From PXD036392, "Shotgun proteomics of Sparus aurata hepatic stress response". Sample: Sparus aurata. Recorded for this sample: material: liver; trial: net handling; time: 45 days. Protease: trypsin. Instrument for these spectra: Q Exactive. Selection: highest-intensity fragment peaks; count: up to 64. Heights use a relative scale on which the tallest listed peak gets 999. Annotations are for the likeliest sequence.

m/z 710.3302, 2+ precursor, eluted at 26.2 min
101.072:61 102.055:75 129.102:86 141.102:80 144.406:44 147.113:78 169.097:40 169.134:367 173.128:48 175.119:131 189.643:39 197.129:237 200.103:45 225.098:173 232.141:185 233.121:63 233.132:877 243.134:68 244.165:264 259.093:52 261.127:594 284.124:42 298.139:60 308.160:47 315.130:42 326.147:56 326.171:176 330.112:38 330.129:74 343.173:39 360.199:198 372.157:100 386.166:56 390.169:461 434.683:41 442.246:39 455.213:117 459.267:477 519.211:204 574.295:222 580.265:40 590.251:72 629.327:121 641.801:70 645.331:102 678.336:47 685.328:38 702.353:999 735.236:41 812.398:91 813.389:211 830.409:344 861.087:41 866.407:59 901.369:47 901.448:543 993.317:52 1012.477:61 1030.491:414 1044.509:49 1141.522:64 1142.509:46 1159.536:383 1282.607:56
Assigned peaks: y1 +R = 175.12, y2 +G = 232.14, y3 +Q = 360.20, y4 +V = 459.27, y5 +D = 574.30, y6 +A = 645.33, y7 +G = 702.35, y8 +Q = 830.41, y9 +A = 901.45, y10 +E = 1030.49, y11 +E = 1159.54, y11 2+ = 580.27, b2 +M[Oxidation]L = 261.13, b3 +E = 390.17, b4 +E = 519.21, b5 +A = 590.25, y3-NH3 = 343.17, y7-NH3 = 685.33, y8-H2O = 812.40, y8-NH3 = 813.39, y10-H2O = 1012.48, y11-H2O = 1141.52, y11-NH3 = 1142.51, b2-CH4SO = 197.13, b3-CH4SO = 326.17, b3-H2O = 372.16, b4-CH4SO = 455.21, a2 = 233.13, prec-CH4SO 2+ = 678.34, internal AQ = 200.10, internal LE = 243.13, internal EE = 259.09, internal EEA = 330.13, internal EAQG = 386.17, immonium Q = 101.07, immonium E = 102.06
Rank 1: M[Oxidation]LEEAQGADVQGR - 0.99
Modifications: oxidation on M1
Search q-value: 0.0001